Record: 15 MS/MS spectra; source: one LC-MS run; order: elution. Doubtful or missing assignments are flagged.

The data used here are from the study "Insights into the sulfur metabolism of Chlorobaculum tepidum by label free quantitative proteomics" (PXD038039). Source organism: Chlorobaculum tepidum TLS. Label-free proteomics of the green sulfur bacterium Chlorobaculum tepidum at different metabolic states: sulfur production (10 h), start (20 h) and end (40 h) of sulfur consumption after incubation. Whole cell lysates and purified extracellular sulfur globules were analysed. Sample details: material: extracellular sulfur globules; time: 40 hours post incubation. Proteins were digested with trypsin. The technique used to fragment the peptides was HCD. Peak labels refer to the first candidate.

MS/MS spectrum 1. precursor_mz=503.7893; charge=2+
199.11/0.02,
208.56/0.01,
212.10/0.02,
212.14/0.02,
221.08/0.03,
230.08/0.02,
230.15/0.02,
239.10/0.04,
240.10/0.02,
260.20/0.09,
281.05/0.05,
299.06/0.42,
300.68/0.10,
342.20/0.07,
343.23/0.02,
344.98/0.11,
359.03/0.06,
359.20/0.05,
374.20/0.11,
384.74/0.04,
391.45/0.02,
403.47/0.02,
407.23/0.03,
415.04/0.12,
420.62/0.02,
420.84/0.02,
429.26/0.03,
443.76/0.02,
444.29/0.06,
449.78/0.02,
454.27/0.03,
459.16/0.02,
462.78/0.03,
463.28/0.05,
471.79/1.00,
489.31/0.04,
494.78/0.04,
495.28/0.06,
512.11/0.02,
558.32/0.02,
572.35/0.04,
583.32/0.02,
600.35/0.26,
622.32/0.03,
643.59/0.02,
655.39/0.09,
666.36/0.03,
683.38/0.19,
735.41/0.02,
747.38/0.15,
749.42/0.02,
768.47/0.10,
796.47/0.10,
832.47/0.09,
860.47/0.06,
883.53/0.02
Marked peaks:
260.20  y2
300.68  b5²⁺
343.23  y3-CH4SO
359.20  b3
374.20  b6²⁺
407.23  y3
471.79  precursor-CH4SO²⁺
494.78  precursor-H2O²⁺
495.28  precursor-NH3²⁺
572.35  a5
583.32  b5-NH3
600.35  b5
683.38  b6-CH4SO
747.38  b6
796.47  b7-CH4SO
832.47  a7
860.47  b7
Putative peptide: RTTIQM(ox)IK
Posterior probability: 99%
PTMs: oxidation on M6
Share of listed intensity explained: 58%
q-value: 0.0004
Protein match: Magnesium protoporphyrin IX methyltransferase (bchM, Q8KB38)
Organism: Chlorobaculum tepidum
Observed mass: 1005.564 Da

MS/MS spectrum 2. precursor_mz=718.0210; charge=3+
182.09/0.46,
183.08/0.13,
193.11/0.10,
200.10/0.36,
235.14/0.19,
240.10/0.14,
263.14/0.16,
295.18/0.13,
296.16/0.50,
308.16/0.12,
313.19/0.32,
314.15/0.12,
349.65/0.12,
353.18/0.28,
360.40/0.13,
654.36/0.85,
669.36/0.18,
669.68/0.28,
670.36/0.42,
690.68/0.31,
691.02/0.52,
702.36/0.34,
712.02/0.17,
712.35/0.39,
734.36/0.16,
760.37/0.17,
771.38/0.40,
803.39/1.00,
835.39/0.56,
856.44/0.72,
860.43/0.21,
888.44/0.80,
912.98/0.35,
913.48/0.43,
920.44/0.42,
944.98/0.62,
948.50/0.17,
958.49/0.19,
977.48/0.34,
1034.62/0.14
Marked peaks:
182.09  b2-H2O
183.08  b2-NH3
200.10  b2
295.18  b3-H2O
296.16  b3-NH3
313.19  b3
353.18  b4-NH3
702.36  y11-CH4SO²⁺
712.02  precursor-H2O³⁺
712.35  precursor-H2O³⁺ iso1
734.36  y11²⁺
803.39  y13-CH4SO²⁺
835.39  y13²⁺
888.44  y15-CH4SO²⁺
920.44  y15²⁺
Putative peptide: QALGLSDSQEQKM(ox)M(ox)ELRR
Posterior probability: 60%
Observed mass: 2151.041 Da

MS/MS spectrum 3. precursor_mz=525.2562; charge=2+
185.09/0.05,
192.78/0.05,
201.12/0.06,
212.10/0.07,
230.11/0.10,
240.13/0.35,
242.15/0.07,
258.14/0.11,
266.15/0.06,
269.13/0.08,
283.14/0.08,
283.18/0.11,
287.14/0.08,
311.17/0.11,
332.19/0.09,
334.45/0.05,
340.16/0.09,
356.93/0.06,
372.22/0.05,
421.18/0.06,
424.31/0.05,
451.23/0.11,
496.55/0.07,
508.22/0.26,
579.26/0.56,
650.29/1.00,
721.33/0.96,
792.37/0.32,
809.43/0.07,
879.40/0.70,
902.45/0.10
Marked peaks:
201.12  int. LS
212.10  int. SAA-H2O
230.11  int. SAA
240.13  b3-H2O
258.14  b3
311.17  b4-H2O
421.18  y3
508.22  y4
579.26  y5
650.29  y6
721.33  y7
792.37  y8
879.40  y9
Putative peptide: GLSAAAASMDR
Posterior probability: 99%
PTMs: none
Share of listed intensity explained: 78%
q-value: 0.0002
Protein match: Uridylate kinase (pyrH, P59003)
Organism: Chlorobaculum tepidum
Observed mass: 1048.498 Da

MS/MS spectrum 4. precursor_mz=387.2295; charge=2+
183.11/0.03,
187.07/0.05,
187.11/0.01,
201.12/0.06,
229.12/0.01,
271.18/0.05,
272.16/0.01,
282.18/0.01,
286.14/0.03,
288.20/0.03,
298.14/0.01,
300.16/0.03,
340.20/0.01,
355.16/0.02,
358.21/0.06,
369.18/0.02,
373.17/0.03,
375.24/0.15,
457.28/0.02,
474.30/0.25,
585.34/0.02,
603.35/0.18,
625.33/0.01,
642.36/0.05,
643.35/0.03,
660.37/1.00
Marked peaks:
183.11  int. SL-H2O
187.07  int. GE
187.11  int. VS
201.12  int. SL
229.12  int. EV
271.18  y2-NH3
272.16  a3
286.14  int. GEV
288.20  y2
300.16  b3
358.21  y3-NH3
373.17  int. GEVS
375.24  y3
457.28  y4-NH3
474.30  y4
585.34  y5-H2O
603.35  y5
642.36  y6-H2O
643.35  y6-NH3
660.37  y6
Putative peptide: IGEVSLR
Posterior probability: 99%
PTMs: none
Share of listed intensity explained: 96%
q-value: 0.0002
Protein match: Exonuclease SbcC (sbcC, Q8KDA7)
Organism: Chlorobaculum tepidum
Observed mass: 772.444 Da

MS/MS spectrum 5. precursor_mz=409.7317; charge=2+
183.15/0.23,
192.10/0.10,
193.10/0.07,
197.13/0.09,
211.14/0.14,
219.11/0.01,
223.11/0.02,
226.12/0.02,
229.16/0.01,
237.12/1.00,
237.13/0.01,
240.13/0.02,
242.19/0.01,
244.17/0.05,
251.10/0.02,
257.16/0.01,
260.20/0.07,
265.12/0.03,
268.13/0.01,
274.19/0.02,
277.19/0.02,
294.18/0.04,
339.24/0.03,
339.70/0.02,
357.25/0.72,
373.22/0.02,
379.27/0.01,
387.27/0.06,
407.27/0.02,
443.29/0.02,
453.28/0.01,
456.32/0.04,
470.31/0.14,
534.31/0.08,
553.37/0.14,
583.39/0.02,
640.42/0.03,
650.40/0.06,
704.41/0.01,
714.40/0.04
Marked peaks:
257.16  a3
268.13  b3-NH3
274.19  y2
387.27  y3
470.31  y4-CH4SO
534.31  y4
583.39  y5-CH4SO
640.42  y6-CH4SO
704.41  y6
Putative peptide: NGIM(ox)LVR
Posterior probability: 90%
PTMs: oxidation on M4
Share of listed intensity explained: 11%
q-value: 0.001
Protein match: Membrane protein, putative (CT0363, Q8KFG3)
Organism: Chlorobaculum tepidum
Observed mass: 817.449 Da

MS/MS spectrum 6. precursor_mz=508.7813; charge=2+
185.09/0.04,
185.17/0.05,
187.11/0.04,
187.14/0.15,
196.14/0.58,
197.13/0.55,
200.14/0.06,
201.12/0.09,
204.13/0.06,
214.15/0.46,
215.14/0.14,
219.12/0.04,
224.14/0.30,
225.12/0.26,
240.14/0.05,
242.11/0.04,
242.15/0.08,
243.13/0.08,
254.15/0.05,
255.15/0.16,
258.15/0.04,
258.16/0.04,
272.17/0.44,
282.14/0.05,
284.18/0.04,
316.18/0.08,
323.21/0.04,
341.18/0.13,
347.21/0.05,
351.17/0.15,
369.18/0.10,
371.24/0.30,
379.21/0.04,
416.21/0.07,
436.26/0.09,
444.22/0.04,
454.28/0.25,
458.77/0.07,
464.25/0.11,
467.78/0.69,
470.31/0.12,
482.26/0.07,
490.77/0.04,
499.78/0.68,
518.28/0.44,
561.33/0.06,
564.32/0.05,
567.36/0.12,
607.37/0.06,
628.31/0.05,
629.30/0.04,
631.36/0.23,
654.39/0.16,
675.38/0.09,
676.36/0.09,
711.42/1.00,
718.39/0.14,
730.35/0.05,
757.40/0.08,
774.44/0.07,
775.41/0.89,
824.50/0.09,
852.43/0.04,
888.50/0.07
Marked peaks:
197.13  int. VP
201.12  int. SL
214.15  a2
224.14  b2-H2O
225.12  b2-NH3
240.14  int. LGS-H2O
242.15  b2
255.15  y2-NH3
258.15  int. LGS
272.17  y2
282.14  b3-NH3
284.18  y5-CH4SO²⁺
316.18  y5²⁺
369.18  b4-NH3
371.24  y3
379.21  y7-H2O²⁺
454.28  y4-CH4SO
482.26  b5-NH3
499.78  precursor-H2O²⁺
518.28  y4
567.36  y5-CH4SO
628.31  b6-H2O
629.30  b6-NH3
631.36  y5
654.39  y6-CH4SO
711.42  y7-CH4SO
718.39  y6
757.40  y7-H2O
775.41  y7
824.50  y8-CH4SO
888.50  y8
Putative peptide: QLGSLM(ox)VPR
Posterior probability: 99%
PTMs: oxidation on M6
Share of listed intensity explained: 68%
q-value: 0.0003
Protein match: CBS domain protein (CT0541, Q8KEZ1)
Organism: Chlorobaculum tepidum
Observed mass: 1015.548 Da

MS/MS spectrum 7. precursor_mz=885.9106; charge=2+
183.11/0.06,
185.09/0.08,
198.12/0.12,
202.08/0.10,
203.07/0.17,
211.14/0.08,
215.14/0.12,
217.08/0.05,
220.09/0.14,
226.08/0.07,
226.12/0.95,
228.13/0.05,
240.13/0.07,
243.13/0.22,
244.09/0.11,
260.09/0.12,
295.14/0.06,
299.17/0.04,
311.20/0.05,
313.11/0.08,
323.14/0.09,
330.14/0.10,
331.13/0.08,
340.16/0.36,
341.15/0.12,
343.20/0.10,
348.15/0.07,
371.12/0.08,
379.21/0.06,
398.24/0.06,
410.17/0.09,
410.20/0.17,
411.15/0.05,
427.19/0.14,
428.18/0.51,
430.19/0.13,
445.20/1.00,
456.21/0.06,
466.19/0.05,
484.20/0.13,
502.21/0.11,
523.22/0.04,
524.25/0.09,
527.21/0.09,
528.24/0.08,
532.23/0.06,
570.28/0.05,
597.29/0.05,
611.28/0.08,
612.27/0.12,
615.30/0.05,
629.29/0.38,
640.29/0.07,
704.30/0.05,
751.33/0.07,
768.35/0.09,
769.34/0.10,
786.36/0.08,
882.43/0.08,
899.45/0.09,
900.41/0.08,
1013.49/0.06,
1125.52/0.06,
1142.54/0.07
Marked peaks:
185.09  int. PS
198.12  int. PQ-CO
202.08  y2-H2O
203.07  y2-NH3
215.14  a2
217.08  int. ES
220.09  y2
226.08  int. NE-H2O
226.12  int. PQ
228.13  int. NL
243.13  b2
244.09  int. NE
260.09  int. SGD
323.14  int. NEP-H2O
330.14  y3-H2O
331.13  y3-NH3
340.16  int. PQN
341.15  int. NEP
348.15  y3
398.24  int. LGNL
410.20  int. PSPQ
427.19  y4-H2O
428.18  y4-NH3
445.20  y4
484.20  b5-H2O
502.21  b5
524.25  int. PSPQN
532.23  y5
597.29  b6-H2O
611.28  y6-H2O
612.27  y6-NH3
615.30  b6
629.29  y6
768.35  b8-H2O
769.34  b8-NH3
786.36  b8
882.43  b9-NH3
899.45  b9
1013.49  b10
1125.52  b11-NH3
1142.54  b11
Putative peptide: LESGDLGNLNEPSPQNS
Posterior probability: 99%
PTMs: none
Share of listed intensity explained: 81%
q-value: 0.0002
Protein match: Ribonuclease 3 (rnc, Q8KAN7)
Organism: Chlorobaculum tepidum
Observed mass: 1769.807 Da

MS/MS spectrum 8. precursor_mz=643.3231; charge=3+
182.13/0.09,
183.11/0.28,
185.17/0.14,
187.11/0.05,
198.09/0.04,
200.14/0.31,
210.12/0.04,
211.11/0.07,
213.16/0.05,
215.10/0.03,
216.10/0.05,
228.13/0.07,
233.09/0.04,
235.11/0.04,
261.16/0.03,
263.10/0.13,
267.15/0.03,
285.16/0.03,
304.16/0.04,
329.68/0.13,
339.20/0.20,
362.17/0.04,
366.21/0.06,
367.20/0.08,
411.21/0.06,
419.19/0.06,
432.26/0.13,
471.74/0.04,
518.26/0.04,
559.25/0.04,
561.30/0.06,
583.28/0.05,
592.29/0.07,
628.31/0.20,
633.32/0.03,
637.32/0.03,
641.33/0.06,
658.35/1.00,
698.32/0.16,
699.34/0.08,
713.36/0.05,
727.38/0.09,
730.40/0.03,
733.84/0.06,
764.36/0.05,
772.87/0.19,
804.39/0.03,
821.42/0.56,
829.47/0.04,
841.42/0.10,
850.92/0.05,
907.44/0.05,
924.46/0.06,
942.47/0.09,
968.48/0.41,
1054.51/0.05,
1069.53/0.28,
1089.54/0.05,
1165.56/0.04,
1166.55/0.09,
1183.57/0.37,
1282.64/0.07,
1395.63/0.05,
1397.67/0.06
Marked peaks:
187.11  int. DV-CO
198.09  int. NT-H2O
200.14  a2
210.12  b2-H2O
211.11  b2-NH3
215.10  int. DV
216.10  int. NT
228.13  b2
235.11  int. FD-CO
263.10  int. FD
267.15  b3-H2O
285.16  b3
304.16  y2
329.68  y5²⁺
362.17  int. VFD
366.21  b4-H2O
367.20  b4-NH3
411.21  y6²⁺
419.19  int. GVFD
432.26  y3
518.26  int. YPEK
561.30  y4
583.28  y9-H2O²⁺
592.29  y9²⁺
628.31  b6-H2O
633.32  y10-NH3²⁺
637.32  precursor-H2O³⁺
641.33  y5-NH3
658.35  y5
699.34  y11²⁺
727.38  b7-H2O
764.36  y12-NH3²⁺
772.87  y12²⁺
804.39  y6-NH3
821.42  y6
841.42  b8-H2O
850.92  y14²⁺
942.47  b9-H2O
968.48  y7
1069.53  y8
1089.54  b10-H2O
1165.56  y9-H2O
1166.55  y9-NH3
1183.57  y9
1282.64  y10
1397.67  y11
Putative peptide: QVGVFDVNTFYPEKER
Posterior probability: 99%
PTMs: none
Share of listed intensity explained: 79%
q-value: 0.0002
Protein match: Helicase HerA central domain-containing protein (CT1094, Q8KDF6)
Organism: Chlorobaculum tepidum
Observed mass: 1926.947 Da

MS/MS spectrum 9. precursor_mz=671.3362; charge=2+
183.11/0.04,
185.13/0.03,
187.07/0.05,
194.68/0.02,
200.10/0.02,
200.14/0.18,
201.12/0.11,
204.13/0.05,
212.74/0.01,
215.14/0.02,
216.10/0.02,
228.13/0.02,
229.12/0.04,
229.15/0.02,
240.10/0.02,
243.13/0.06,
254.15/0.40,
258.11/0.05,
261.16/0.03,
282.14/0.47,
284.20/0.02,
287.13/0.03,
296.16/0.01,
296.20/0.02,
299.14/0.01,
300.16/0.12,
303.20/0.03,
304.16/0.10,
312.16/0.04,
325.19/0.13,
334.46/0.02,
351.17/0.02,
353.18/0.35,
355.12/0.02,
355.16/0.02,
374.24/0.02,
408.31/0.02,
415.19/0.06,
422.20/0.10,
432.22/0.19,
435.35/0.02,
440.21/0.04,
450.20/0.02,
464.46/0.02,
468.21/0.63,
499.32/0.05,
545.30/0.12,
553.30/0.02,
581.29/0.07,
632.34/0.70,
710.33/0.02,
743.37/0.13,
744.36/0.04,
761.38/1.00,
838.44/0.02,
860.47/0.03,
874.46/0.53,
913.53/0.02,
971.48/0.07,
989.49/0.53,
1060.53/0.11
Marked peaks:
183.11  int. SL-H2O
185.13  int. IA
187.07  int. AD
201.12  int. SL
215.14  int. IE-CO
229.12  int. DI
240.10  int. QE-H2O
243.13  int. IE
254.15  a3
258.11  int. QE
282.14  b3
287.13  y2-NH3
300.16  int. IAD
304.16  y2
325.19  a4
353.18  b4
415.19  y3-NH3
432.22  y3
440.21  a5
450.20  b5-H2O
468.21  b5
545.30  y4
553.30  a6
581.29  b6
632.34  y5
710.33  b7
743.37  y6-H2O
744.36  y6-NH3
761.38  y6
874.46  y7
971.48  y8-H2O
989.49  y8
1060.53  y9
Putative peptide: (pyro)-QGIADIESLQER
Posterior probability: 99%
PTMs: cyclisation to pyroglutamate on the N-terminus
Share of listed intensity explained: 87%
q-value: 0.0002
Protein match: succinate dehydrogenase (CT2042, Q8KAV9)
Organism: Chlorobaculum tepidum
Observed mass: 1340.658 Da

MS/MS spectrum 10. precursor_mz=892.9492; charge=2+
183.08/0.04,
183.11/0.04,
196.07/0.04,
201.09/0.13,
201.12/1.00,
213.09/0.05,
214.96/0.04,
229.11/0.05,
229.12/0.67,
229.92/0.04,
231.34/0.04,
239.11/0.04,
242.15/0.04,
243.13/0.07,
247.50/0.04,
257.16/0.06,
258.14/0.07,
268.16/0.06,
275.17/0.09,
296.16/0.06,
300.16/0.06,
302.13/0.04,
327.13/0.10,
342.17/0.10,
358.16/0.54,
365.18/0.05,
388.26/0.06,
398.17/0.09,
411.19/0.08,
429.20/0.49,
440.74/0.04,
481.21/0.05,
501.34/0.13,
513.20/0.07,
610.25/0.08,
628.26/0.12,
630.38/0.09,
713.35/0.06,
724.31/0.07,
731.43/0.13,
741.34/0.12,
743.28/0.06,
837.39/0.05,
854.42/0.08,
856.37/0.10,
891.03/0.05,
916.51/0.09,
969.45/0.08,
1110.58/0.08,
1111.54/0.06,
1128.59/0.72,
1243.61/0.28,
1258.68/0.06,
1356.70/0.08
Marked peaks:
183.08  int. EA-H2O
201.09  int. EA
201.12  a2
213.09  int. DP
229.12  b2
242.15  int. LQ
243.13  int. IE
257.16  y2-H2O
258.14  y2-NH3
275.17  y2
300.16  int. ALD
302.13  int. ATE
327.13  int. PDN
358.16  b3
388.26  y3
398.17  int. PDNA
411.19  b4-H2O
429.20  b4
501.34  y4
628.26  int. PDNATE
630.38  y5
731.43  y6
916.51  y8
1110.58  y10-H2O
1128.59  y10
1243.61  y11
1356.70  y12
Putative peptide: DIEALDPDNATELLQK
Posterior probability: 99%
PTMs: none
Share of listed intensity explained: 77%
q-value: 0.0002
Protein match: Receptor, putative (CT0423, Q8KFA4)
Organism: Chlorobaculum tepidum
Observed mass: 1783.884 Da

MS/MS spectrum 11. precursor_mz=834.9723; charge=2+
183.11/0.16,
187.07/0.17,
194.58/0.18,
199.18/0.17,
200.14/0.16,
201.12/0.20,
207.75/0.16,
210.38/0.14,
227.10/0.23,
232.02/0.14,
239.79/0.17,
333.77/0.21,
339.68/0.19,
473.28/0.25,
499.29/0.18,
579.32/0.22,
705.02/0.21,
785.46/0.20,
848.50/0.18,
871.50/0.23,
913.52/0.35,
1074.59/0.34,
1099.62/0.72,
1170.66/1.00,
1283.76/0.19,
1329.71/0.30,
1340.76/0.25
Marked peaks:
473.28  y4
499.29  b6
785.46  y7
913.52  y8
1099.62  y10
1170.66  y11
1283.76  y12
1340.76  y13
Putative peptide: AVASGIASVQQAIGQLR
Posterior probability: 90%
PTMs: none
Share of listed intensity explained: 45%
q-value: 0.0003
Protein match: Exonuclease SbcC (sbcC, Q8KDA7)
Organism: Chlorobaculum tepidum
Observed mass: 1667.930 Da

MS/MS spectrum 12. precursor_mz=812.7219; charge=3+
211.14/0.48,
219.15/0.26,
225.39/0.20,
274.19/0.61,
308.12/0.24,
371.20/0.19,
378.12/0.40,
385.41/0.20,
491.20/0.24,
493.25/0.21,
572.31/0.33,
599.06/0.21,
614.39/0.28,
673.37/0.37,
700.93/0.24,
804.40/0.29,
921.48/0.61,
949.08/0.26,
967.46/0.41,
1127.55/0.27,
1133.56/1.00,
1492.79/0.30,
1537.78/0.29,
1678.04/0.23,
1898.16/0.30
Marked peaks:
219.15  a2
572.31  y5
673.37  y6
804.40  y7
967.46  y8
Putative peptide: VFSEGSFPTEFAGIYMTPAQTR
Posterior probability: 60%
Observed mass: 2435.144 Da

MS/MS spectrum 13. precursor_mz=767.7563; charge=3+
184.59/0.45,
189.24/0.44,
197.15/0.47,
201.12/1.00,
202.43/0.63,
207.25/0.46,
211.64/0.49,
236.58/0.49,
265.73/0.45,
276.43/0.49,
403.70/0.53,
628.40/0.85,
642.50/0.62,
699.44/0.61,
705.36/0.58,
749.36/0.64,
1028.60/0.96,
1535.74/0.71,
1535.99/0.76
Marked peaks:
201.12  b2
628.40  y6
699.44  y7
1028.60  y10
Putative peptide: SLTELSLSSNQITDIAPLASLK
Posterior probability: 60%
Observed mass: 2300.247 Da

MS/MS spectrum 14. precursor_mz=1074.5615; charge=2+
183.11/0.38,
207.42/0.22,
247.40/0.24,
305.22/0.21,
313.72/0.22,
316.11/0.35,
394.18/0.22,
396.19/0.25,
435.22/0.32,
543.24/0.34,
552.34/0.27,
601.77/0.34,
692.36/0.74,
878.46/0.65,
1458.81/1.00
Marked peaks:
316.11  int. DAE
396.19  b4-H2O
435.22  y5
543.24  b5
692.36  y8
878.46  y10
1458.81  y16
Putative peptide: QVDAEFPLGSLISVTGVSGSGK
Posterior probability: 60%
Observed mass: 2147.108 Da

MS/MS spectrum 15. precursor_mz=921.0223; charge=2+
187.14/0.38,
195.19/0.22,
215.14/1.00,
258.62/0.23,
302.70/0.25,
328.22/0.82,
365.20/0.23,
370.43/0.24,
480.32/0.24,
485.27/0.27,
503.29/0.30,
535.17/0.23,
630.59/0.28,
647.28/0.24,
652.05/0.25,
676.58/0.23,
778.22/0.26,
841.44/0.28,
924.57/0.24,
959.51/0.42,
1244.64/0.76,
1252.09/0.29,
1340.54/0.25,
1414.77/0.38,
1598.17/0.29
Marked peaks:
187.14  a2
215.14  b2
328.22  b3
480.32  b5-H2O
485.27  y4-H2O
503.29  y4
959.51  y9
1244.64  y12
1414.77  y14
Putative peptide: TLLVAVGEVSNALAQVEK
Posterior probability: 90%
PTMs: none
Share of listed intensity explained: 53%
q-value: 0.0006
Protein match: Multidrug resistance protein, FusA/NodT family (CT1286, Q8KCX1)
Organism: Chlorobaculum tepidum
Observed mass: 1840.030 Da